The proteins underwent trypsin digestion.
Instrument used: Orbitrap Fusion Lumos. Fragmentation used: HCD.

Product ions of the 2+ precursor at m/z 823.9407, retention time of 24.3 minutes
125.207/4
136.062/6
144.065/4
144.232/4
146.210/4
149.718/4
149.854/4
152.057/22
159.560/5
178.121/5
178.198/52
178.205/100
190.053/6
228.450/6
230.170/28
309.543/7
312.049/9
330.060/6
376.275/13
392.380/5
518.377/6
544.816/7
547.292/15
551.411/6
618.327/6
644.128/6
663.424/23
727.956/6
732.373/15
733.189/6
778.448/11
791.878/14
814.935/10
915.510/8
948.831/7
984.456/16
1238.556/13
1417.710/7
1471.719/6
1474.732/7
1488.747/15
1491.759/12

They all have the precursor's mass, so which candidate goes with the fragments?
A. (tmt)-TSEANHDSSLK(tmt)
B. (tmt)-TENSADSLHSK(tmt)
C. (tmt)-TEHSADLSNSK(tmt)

Answer A: (tmt)-TSEANHDSSLK(tmt). How many b and y ions does each candidate match? 8 for A, 3 for B and 1 for C.

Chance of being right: 99%
Assigned peaks: 230.170 -> tag ion; 376.275 -> y1; 547.292 -> b3; 618.327 -> b4; 663.424 -> y4; 732.373 -> b5; 778.448 -> y5; 814.935 -> precursor-H2O++; 915.510 -> y6; 984.456 -> b7